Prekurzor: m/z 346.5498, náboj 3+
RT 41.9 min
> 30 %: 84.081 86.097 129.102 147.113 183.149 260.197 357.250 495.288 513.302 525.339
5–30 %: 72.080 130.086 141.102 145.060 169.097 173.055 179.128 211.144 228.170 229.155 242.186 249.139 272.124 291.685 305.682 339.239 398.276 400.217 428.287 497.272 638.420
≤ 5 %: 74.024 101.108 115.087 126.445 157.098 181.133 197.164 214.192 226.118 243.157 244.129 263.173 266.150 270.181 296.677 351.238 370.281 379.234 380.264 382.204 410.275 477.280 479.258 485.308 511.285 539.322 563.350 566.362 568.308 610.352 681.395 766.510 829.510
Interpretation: N[Deamidated]GVKLPAPLK
Reliability: 99%
Modified residues: deamidation on N1 | Chemical formula: C48H84N12O13 | Precursor error: -0.5 ppm | Share of listed intensity explained: 89% | Backbone bonds with an ion: 8 of 9 | Protein match: FAD/NAD(P)-binding domain-containing protein (SMACR_08620, A0A8S8ZHC3) | Protein positions: 434-443 | Measured neutral mass: 1036.628 Da
Assignments:
m/z 72.080: imm. V
m/z 84.081: imm. K-NH3
m/z 86.097: imm. L/I
m/z 101.108: imm. K
m/z 129.102: y(1)-H2O
m/z 130.086: y(1)-NH3
m/z 141.102: internal-PA-CO
m/z 145.060: a(2)
m/z 147.113: y(1)
m/z 157.098: internal-GV
m/z 169.097: internal-PA
m/z 173.055: b(2)
m/z 179.128: y(3)^2+
m/z 183.149: internal-LP-CO
m/z 211.144: internal-LP
m/z 228.170: internal-VK
m/z 242.186: y(2)-H2O
m/z 244.129: a(3)
m/z 260.197: y(2)
m/z 263.173: y(5)^2+
m/z 266.150: internal-PAP
m/z 272.124: b(3)
m/z 296.677: b(6)-H2O^2+
m/z 305.682: b(6)^2+
m/z 339.239: y(3)-H2O
m/z 357.250: y(3)
m/z 379.234: internal-LPAP
m/z 382.204: b(4)-H2O
m/z 398.276: internal-GVKL
m/z 400.217: b(4)
m/z 410.275: y(4)-H2O
m/z 428.287: y(4)
m/z 485.308: a(5)
m/z 495.288: b(5)-H2O
m/z 513.302: b(5)
m/z 525.339: y(5)
m/z 610.352: b(6)
m/z 638.420: y(6)
m/z 681.395: b(7)
m/z 766.510: y(7)

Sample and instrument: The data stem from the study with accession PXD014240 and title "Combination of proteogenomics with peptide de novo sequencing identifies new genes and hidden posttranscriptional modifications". Sample species: Sordaria macrospora. Cleaved with trypsin.